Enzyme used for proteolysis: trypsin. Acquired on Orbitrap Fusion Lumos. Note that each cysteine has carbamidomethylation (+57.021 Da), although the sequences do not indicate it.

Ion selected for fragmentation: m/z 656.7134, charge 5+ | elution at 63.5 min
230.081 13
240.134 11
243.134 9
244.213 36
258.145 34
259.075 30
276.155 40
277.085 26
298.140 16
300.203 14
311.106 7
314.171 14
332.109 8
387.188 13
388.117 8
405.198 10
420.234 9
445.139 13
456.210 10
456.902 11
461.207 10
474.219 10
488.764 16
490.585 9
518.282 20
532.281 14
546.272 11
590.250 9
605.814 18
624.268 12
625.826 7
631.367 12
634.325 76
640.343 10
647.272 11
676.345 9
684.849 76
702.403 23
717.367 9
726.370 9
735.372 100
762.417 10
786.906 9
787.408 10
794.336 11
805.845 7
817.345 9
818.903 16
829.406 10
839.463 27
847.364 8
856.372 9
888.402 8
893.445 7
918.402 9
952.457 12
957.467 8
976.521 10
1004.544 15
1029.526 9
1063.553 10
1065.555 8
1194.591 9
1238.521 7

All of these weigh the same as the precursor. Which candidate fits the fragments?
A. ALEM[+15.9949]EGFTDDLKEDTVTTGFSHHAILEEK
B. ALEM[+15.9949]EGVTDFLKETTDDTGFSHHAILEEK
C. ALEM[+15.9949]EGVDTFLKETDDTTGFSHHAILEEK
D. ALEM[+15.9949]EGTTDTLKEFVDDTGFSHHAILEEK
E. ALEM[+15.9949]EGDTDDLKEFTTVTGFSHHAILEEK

Candidate A: ALEM[+15.9949]EGFTDDLKEDTVTTGFSHHAILEEK.

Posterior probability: 99%
Ion assignments: y(13)²⁺ (735.372); y(12)²⁺ (684.849); y(11)²⁺ (634.325); y(2) (276.155); y(2)-H2O (258.145); internal EM[+15.9949]-H2O (259.075); y(7) (839.463); internal EM[+15.9949] (277.085); y(6) (702.403); y(4) (518.282); y(10)²⁺ (605.814); y(8)²⁺ (488.764); y(9)²⁺ (532.281); b(3) (314.171); y(3)-H2O (387.188); y(5) (631.367); y(12)³⁺ (456.902); b(7) (794.336); b(6) (647.272); y(9) (1063.553); y(8) (976.521); b(4) (461.207); y(3) (405.198); y(22)³⁺ (829.406); internal KEDT (474.219); y(7)²⁺ (420.234); y(13)-H2O²⁺ (726.370); b(15)²⁺ (856.372); internal LE (243.134); y(13)³⁺ (490.585); b(5) (590.250); internal TDD (332.109); y(17)²⁺ (957.467); b(15)-H2O²⁺ (847.364); b(14)²⁺ (805.845); b(11) (1238.521)